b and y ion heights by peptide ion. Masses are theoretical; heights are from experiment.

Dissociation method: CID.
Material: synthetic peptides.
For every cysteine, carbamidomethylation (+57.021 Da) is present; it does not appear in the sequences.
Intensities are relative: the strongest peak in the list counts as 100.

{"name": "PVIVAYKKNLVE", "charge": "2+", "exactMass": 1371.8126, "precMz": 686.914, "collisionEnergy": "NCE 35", "peak_mz": [197.1284,247.1288,310.2125,360.2129,409.2809,447.2582,474.2558,480.3181,482.7767,507.3108,532.3110,563.8528,588.8530,602.3508,613.3870,638.3872,643.3813,730.4457,771.4763,893.5091,899.5713,964.5462,1013.6143,1063.6146,1126.6982,1176.6987], "RelativeIntensity": [6,3,26,1,15,2,2,17,3,3,8,26,55,13,100,7,20,14,4,27,5,32,3,27,6,9], "annotation": ["b2","y2","b3","y3","b4","y7++","y4","b5","y8++","b9++","y9++","b10++","y10++","y5","b11++","y11++","b6","y6","b7","y7","b8","y8","b9","y9","b10","y10"]}

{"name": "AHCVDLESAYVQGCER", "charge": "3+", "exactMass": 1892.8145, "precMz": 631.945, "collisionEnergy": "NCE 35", "peak_mz": [209.1033,261.1105,292.1183,304.1616,325.1398,369.1339,374.6740,413.1816,456.6976,464.1922,468.2024,491.7242,492.2162,521.2137,535.2402,573.7479,583.2293,599.7615,623.2820,649.2722,687.3113,696.3134,713.8170,715.8221,748.3406,795.8374,825.3560,843.3665,860.3587,911.4040,912.3880,982.4411,983.4251,1069.4731,1146.4884,1245.5569], "RelativeIntensity": [1,2,1,5,9,1,9,4,17,13,4,2,16,93,15,69,15,17,79,71,100,3,4,21,36,10,9,6,22,21,10,2,19,3,15,6], "annotation": ["b2","y4++","b5++","y2","y5++","b3","y6++","b7++","b8++","y3","b4","y8++","b9++","y4","y9++","b10++","b5","y10++","b11++","y5","b12++","b6","y12++","b13++","y6","b14++","b7","y14++","b15++","y7","b8","y8","b9","y9","b10","b11"]}

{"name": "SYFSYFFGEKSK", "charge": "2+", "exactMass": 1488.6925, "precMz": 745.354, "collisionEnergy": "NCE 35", "peak_mz": [234.1448,251.1026,362.2398,398.1711,421.7240,485.2031,491.2824,503.2556,546.7717,548.3038,620.3058,648.2664,672.3008,695.3723,701.8375,795.3348,842.4407,942.4033,999.4247,1005.5040,1092.5360,1128.4673,1239.6045,1256.5623,1343.5942], "RelativeIntensity": [3,11,9,8,2,5,4,5,9,25,100,4,1,40,13,4,66,4,2,42,73,6,45,2,10], "annotation": ["y2","b2","y3","b3","y7++","b4","y4","y8++","y9++","y5","y10++","b5","b11++","y6","y11++","b6","y7","b7","b8","y8","y9","b9","y10","b10","b11"]}

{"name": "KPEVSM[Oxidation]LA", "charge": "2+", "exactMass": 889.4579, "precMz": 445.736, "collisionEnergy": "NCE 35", "peak_mz": [203.1390,226.1550,344.6703,350.1744,355.1976,401.2124,437.2065,454.2660,536.2748,541.2980,665.3174,688.3334,801.4175], "RelativeIntensity": [16,5,18,3,3,100,58,16,2,4,3,76,30], "annotation": ["y2","b2","b6++","y3","b3","b7++","y4","b4","y5","b5","y6","b6","b7"]}

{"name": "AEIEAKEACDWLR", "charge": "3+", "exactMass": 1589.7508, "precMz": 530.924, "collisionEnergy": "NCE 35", "peak_mz": [201.0870,314.1711,375.1736,421.7163,443.2137,474.2823,475.2134,501.7317,514.2507,539.2609,574.7795,589.3093,639.3008,652.2848,695.8428,749.3399,760.3641], "RelativeIntensity": [11,3,1,1,2,5,3,2,2,3,6,3,33,1,100,2,1], "annotation": ["b2","b3","y5++","b8++","b4","y3","y7++","b9++","b5","y8++","y9++","y4","y10++","b11++","y11++","y5","y12++"]}

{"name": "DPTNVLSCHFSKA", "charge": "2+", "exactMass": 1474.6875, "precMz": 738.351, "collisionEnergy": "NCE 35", "peak_mz": [305.1819,314.1347,428.1776,452.2504,527.2460,581.7873,589.3093,629.7797,632.3112,640.3301,680.8375,693.8271,727.3621,749.3399,836.3719,887.3928,949.4560,1024.4517,1048.5244,1162.5674,1171.5200,1258.5521,1263.6150], "RelativeIntensity": [3,2,4,4,14,2,4,2,7,10,100,7,2,5,22,1,28,4,7,6,5,5,1], "annotation": ["y3","b3","b4","y4","b5","y10++","y5","b11++","y11++","b6","y12++","b12++","b7","y6","y7","b8","y8","b9","y9","y10","b10","b11","y11"]}

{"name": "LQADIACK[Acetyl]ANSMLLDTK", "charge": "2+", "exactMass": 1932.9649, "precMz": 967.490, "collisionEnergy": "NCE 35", "peak_mz": [313.1870,363.1874,428.2140,476.2715,496.7577,541.2980,581.8105,589.3555,607.7953,612.3351,661.8258,697.3444,720.3961,729.8576,753.8864,772.3658,807.4280,811.3998,843.9131,846.9184,894.4370,910.9477,921.4710,942.4713,992.5081,1013.5084,1127.5514,1162.6136,1214.5834,1322.6443,1345.6239,1393.6814,1458.7080,1506.7655,1571.7920,1621.7924,1686.8190,1692.8295,1787.8666], "RelativeIntensity": [3,21,10,22,4,14,1,24,1,11,3,3,17,1,3,13,32,4,2,19,9,3,55,23,61,20,14,40,14,82,14,100,26,18,32,15,24,18,4], "annotation": ["b3","y3","b4","y4","y9++","b5","y10++","y5","b11++","b6","y11++","y12++","y6","b13++","y13++","b7","y7","y14++","b15++","y15++","b16++","y16++","y8","b8","y9","b9","b10","y10","b11","y11","b12","y12","b13","y13","b14","y14","b15","y15","b16"]}

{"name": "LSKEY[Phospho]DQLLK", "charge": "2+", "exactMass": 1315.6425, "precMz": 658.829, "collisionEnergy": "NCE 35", "peak_mz": [260.1969,329.2183,373.2809,458.2609,472.6917,501.3395,529.2337,558.7704,585.7758,602.2865,616.3665,701.2906,816.3175,859.3961,944.3761,988.4387,1057.4602,1116.5337,1170.5442], "RelativeIntensity": [7,3,4,9,1,36,5,100,1,54,10,4,36,23,5,40,16,5,18], "annotation": ["y2","b3","y3","b4","b7++","y4","b8++","y8++","b9++","y9++","y5","b5","b6","y6","b7","y7","b8","y8","b9"]}

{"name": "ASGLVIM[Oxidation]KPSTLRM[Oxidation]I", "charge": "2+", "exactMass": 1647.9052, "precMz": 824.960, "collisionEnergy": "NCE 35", "peak_mz": [428.2504,541.3344,611.3383,660.8726,685.8948,688.3698,736.4022,745.9253,833.4550,961.5499,1108.5853,1221.6694], "RelativeIntensity": [22,11,11,11,11,11,22,11,100,44,44,44], "annotation": ["b5","b6","y10++","y11++","b13++","b7","y6","y13++","y7","y8","y9","y10"]}